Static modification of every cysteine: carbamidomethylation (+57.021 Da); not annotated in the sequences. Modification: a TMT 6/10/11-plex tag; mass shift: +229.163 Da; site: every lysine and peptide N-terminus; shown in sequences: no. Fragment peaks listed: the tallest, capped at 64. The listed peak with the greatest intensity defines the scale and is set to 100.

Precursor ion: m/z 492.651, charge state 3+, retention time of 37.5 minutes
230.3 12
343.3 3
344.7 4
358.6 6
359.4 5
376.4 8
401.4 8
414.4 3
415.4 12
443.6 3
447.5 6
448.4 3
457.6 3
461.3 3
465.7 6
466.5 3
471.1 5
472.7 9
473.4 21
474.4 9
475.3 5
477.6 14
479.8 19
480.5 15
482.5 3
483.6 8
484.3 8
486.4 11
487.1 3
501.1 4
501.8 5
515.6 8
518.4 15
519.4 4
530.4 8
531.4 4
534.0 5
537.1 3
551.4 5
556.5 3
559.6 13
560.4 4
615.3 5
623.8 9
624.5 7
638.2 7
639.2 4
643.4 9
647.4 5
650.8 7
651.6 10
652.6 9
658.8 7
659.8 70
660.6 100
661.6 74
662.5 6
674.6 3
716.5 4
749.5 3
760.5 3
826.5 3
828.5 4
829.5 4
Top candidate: EKLEAAK
Confidence in the match: confident, 98%
Modifications: only the fixed ones
Theoretical neutral mass: 1474.9328 Da
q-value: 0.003
Annotated peaks: {"y1 +K": 376.4, "y2 +A": 447.5, "y3 +A": 518.4, "y4 +E": 647.4, "y5 +L": 760.5, "y6^2 +K": 559.6, "b2 +EK": 716.5, "b3 +L": 829.5, "b3^2": 415.4, "b4^2 +E": 479.8, "b5^2 +A": 515.6, "y3+i": 519.4}

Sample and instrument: Biological source: Homo sapiens. Recorded for this sample: material: GFP-trap pulldown from cultured cells; treatment: GFP-trap pull-down; method: TMT 10plex, high-pH fractionated, SPS-MS3, Proteome Discoverer result file. Digested with trypsin. Fragmentation: CID. Fragment m/z values are accurate only to about 0.5.